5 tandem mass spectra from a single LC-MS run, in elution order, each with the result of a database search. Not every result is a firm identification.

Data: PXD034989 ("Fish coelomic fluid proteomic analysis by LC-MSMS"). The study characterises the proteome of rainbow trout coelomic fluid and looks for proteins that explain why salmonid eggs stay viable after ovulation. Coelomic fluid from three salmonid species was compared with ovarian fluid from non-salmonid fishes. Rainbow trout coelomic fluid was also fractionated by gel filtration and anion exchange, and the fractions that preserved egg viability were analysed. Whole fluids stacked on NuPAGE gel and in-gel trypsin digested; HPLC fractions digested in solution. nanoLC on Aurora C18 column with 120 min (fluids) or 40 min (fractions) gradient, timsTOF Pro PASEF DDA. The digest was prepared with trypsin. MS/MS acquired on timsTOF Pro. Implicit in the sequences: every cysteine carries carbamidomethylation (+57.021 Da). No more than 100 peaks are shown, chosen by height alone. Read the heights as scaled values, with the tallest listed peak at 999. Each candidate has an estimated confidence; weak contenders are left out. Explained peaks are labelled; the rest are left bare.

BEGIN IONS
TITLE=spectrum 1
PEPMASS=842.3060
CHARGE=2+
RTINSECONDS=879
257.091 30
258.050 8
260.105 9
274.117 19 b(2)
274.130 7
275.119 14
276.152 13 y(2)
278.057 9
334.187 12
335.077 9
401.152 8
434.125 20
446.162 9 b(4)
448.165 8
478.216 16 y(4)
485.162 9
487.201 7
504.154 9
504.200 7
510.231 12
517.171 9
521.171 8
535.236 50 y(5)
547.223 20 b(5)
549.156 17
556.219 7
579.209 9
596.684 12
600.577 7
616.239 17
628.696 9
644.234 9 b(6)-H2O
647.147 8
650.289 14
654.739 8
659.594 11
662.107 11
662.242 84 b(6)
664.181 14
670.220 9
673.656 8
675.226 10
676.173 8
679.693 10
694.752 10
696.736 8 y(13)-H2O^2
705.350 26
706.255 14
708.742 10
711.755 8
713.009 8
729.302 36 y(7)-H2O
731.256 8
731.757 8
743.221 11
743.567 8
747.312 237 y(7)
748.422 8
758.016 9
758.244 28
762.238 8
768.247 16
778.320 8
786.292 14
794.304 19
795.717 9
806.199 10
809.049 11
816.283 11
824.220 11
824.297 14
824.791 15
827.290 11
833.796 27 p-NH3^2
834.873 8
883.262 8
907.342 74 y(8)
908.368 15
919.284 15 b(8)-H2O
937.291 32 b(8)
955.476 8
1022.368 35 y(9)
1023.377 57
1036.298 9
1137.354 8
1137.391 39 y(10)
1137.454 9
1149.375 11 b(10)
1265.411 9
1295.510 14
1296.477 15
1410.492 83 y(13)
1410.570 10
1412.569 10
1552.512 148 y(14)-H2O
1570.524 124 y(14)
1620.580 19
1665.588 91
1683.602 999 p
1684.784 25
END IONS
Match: LCDGTDDCPDGSDEK
Confidence: 99%

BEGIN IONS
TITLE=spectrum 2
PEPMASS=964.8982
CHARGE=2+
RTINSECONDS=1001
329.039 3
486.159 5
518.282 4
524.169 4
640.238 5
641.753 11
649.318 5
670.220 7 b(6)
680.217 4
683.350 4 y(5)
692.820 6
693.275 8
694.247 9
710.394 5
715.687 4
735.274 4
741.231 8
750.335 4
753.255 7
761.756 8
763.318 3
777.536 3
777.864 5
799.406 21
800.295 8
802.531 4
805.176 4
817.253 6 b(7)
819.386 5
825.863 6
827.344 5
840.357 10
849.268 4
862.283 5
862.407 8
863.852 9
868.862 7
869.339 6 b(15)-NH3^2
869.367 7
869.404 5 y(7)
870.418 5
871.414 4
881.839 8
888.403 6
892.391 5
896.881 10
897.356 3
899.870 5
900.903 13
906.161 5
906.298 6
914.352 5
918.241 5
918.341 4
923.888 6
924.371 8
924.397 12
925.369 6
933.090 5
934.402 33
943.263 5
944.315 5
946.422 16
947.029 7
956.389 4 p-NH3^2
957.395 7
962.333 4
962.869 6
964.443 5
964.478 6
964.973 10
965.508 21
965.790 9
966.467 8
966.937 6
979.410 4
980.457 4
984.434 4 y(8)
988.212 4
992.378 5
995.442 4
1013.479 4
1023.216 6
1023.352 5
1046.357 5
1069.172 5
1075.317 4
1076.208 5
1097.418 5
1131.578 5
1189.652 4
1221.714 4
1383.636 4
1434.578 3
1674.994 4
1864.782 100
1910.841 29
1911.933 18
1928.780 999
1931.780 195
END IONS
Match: HGCEGEM[+15.9949]KDGEM[+15.9949]TFLR
Confidence: 60%

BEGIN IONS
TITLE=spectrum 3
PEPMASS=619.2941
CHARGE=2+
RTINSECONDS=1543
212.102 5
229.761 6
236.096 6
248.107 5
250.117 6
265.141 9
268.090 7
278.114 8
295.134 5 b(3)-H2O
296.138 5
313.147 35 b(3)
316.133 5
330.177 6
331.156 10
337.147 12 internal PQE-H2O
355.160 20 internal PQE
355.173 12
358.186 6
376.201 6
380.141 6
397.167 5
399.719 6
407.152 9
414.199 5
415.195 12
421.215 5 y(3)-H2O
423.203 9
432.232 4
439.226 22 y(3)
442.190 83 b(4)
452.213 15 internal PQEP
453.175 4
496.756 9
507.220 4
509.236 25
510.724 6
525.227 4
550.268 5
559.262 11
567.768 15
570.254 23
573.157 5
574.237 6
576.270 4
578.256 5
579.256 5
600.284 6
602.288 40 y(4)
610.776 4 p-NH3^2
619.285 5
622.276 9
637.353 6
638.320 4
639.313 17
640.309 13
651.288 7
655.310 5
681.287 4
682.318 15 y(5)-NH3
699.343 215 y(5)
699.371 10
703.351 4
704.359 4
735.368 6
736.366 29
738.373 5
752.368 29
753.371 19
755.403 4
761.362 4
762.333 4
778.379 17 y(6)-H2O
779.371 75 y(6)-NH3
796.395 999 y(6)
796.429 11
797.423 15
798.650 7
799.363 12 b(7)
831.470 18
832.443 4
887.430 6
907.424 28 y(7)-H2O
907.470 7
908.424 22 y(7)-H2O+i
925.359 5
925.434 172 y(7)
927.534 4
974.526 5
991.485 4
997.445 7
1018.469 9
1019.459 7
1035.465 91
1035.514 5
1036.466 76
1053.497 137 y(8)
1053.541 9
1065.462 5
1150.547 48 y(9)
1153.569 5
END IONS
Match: SPQEPPYTYR
Confidence: 99%

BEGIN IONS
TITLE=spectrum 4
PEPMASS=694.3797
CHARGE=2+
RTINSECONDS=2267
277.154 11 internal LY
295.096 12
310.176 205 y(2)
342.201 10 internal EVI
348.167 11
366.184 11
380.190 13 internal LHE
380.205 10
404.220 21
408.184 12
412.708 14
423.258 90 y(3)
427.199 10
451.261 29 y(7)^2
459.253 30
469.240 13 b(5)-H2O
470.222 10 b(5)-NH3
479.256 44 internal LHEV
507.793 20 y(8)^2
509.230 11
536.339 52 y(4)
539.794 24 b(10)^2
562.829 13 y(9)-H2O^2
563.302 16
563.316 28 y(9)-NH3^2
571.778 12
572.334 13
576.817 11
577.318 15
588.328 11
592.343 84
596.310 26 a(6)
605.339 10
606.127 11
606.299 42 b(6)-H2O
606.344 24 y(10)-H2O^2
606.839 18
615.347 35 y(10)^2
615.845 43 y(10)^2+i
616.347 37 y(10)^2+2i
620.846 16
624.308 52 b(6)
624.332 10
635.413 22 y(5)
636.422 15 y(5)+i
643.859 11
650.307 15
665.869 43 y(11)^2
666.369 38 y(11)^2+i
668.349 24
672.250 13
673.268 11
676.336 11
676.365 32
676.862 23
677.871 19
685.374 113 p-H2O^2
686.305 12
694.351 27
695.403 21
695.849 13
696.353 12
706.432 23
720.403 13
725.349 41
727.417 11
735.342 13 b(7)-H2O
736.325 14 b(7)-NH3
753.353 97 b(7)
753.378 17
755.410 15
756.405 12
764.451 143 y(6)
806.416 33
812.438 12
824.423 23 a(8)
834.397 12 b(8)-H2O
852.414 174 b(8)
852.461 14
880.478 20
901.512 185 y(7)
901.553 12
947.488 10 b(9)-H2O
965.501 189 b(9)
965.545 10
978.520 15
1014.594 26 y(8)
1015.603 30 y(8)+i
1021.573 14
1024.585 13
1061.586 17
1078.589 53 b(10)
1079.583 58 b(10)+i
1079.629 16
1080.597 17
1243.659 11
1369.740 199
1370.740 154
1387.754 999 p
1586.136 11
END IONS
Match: GTSQLHEVILYK
Confidence: 99%

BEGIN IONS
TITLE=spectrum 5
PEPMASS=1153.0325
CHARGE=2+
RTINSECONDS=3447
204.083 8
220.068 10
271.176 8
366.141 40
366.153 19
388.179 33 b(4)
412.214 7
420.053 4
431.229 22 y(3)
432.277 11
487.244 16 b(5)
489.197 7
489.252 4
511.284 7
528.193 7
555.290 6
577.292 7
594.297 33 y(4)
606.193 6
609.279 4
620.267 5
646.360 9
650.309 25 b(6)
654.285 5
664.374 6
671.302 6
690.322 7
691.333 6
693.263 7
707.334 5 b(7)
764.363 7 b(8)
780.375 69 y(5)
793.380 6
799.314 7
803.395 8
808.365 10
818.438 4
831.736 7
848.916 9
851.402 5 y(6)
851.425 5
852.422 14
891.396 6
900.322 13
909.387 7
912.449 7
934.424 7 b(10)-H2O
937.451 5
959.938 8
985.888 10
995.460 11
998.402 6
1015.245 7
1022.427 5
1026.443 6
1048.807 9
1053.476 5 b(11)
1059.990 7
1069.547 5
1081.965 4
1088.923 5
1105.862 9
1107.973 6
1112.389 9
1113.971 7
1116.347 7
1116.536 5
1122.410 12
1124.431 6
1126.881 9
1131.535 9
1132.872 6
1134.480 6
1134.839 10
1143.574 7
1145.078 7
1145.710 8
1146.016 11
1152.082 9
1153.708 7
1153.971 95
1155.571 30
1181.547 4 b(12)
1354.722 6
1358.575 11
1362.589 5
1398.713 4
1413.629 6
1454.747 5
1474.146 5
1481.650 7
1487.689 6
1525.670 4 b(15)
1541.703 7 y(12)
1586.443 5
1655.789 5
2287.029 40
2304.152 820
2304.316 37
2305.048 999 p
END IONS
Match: TSQAVYGGSTTQCLAWYQQR
Confidence: 90%